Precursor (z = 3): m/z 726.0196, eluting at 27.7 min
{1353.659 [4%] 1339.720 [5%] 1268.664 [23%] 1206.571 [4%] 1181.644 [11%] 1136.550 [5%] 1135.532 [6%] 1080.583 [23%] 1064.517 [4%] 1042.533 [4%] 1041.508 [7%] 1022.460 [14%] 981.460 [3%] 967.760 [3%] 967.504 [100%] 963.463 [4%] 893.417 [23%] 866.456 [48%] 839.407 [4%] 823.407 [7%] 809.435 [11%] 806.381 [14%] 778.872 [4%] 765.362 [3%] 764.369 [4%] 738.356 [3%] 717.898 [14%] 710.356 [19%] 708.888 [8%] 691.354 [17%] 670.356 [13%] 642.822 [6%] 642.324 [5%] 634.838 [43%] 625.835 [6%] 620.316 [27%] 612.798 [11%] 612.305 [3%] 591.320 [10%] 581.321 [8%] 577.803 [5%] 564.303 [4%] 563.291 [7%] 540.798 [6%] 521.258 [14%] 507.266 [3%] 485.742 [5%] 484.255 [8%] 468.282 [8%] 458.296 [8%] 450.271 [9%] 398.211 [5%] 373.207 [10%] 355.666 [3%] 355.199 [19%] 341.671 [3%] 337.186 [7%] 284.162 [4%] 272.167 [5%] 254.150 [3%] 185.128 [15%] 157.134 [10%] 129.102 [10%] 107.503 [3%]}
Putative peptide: SKNENHIFALESDAGGFSPR
Posterior probability: 99%
Competing matches: none in contention
Modifications: none; Formula: C94H142N28O32; Mass error: +1.1 ppm; Matched intensity: 25%; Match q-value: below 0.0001; Source protein: Carboxypeptidase Q (Celly_0137, F0RG12); Protein positions: 341-360; Species: Cellulophaga lytica
Assignments: 272.167 is y2; 355.666 is b6²⁺; 485.742 is b8²⁺; 521.258 is b9²⁺; 563.291 is y5; 577.803 is b10²⁺; 620.316 is y6; 642.324 is b11²⁺; 642.822 is b11²⁺+i; 691.354 is y7; 778.872 is b14²⁺; 806.381 is y8; 823.407 is b7; 893.417 is y9; 1022.460 is y10; 1041.508 is b9; 1135.532 is y11; 1206.571 is y12; 1353.659 is y13
Another precursor seems to contribute: LASTITGVEMFRK [z=2] - 185.128 is b2; 373.207 is b4; 581.321 is y4; 809.435 is y6; 866.456 is y7; 967.504 is y8; 1080.583 is y9; 1181.644 is y10; 1268.664 is y11

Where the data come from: Species listed for the study: Cellulophaga lytica and Pseudosulfitobacter pseudonitzschiae. Sample conditions: material: cells from agar colonies; medium: RMAR agar (1.2% agar). Digestion: trypsin. The instrument in this experiment was Orbitrap Exploris 480; ions were fragmented by HCD.